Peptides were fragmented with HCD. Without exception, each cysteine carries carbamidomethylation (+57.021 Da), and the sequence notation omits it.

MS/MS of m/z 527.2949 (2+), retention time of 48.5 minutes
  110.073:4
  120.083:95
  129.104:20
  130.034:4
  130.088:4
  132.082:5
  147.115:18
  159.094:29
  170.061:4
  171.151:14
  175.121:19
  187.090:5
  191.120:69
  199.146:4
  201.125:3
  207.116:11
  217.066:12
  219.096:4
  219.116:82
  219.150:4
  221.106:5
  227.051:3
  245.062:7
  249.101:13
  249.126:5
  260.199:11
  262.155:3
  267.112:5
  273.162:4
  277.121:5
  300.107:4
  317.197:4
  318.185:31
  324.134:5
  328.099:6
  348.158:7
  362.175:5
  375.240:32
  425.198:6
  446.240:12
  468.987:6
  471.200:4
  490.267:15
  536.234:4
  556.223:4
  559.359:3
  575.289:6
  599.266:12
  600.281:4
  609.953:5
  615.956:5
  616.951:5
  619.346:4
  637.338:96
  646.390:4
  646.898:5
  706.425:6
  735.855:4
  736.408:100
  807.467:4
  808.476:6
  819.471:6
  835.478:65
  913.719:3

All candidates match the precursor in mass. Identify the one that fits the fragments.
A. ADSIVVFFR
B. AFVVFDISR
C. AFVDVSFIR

B
Series b and y, matched ions: 1 for A, 9 for B and 5 for C.

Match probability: 99%
Peaks accounted for: 736.408 = y6, 637.338 = y5, 120.083 = F immonium, 219.116 = b2, 191.120 = a2, 835.478 = y7, 375.240 = y3, 318.185 = b3, 175.121 = y1, 490.267 = y4, 171.151 = int. VV-CO, 362.175 = int. VFD, 199.146 = int. VV, 201.125 = int. IS, 262.155 = y2